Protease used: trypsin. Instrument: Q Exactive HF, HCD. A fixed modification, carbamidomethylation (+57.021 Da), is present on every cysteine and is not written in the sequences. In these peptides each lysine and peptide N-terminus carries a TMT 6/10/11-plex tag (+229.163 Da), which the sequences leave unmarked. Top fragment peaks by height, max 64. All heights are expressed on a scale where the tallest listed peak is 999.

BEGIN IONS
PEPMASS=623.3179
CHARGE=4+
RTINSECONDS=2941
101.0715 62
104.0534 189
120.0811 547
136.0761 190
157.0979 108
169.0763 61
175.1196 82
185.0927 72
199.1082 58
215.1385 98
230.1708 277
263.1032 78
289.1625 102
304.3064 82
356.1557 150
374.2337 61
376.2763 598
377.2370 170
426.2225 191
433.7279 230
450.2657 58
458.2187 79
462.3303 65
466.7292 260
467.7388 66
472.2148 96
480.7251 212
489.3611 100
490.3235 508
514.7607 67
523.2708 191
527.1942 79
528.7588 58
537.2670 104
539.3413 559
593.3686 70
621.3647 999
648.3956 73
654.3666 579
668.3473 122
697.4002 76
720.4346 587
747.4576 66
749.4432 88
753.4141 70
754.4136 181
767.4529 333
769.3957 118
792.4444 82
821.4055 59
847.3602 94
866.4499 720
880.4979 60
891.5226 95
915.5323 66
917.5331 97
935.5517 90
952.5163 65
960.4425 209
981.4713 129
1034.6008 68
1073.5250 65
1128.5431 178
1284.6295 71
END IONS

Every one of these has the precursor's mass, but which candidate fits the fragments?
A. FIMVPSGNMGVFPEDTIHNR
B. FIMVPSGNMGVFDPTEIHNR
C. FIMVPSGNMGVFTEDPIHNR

FIMVPSGNMGVFDPTEIHNR, option B. Count of matched b and y ions: 10 for A, 14 for B and 10 for C.

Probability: 99%
Identified fragments:
Imm-M	104.0534
Imm-F	120.0811
GV internal	157.0979
y_1	175.1196
PS internal	185.0927
PT internal	199.1082
cleaved tag	230.1708
FD internal	263.1032
y_2	289.1625
PSGN internal	356.1557
b_1	377.2370
y_3	426.2225
y_7^2	433.7279
a_2	462.3303
b_2	490.3235
a_3	593.3686
b_3	621.3647
y_5	668.3473
b_4	720.4346
y_6	769.3957
y_7	866.4499
y_8	981.4713
y_9	1128.5431
y_11	1284.6295